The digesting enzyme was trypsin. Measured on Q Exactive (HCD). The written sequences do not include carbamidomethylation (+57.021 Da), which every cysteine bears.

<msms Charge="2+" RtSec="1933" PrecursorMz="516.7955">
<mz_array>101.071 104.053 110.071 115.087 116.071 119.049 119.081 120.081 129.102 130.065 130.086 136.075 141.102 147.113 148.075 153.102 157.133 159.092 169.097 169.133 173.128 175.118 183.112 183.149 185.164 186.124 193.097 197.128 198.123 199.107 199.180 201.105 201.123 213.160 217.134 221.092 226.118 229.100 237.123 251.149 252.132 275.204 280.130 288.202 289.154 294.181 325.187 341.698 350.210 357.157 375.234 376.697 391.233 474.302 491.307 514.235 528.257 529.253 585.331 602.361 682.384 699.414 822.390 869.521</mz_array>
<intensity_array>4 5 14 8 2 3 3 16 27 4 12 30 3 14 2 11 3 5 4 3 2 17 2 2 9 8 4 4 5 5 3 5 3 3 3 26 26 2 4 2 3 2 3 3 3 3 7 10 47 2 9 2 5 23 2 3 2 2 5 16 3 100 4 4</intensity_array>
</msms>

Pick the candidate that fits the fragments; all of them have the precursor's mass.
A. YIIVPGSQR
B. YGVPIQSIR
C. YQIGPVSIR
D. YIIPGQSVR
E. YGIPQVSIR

Answer: E

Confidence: very high, 99%
Labelled peaks:
175.118 → y1
288.202 → y2
375.234 → y3
474.302 → y4
602.361 → y5
699.414 → y6
350.210 → y6++
869.521 → y8
221.092 → b2
585.331 → y5-NH3
682.384 → y6-NH3
341.698 → y6-NH3++
193.097 → a2
173.128 → SI-CO internal
183.112 → SI-H2O internal
198.123 → PQ-CO internal
201.123 → SI internal
226.118 → PQ internal
325.187 → PQV internal
101.071 → immonium Q
136.075 → immonium Y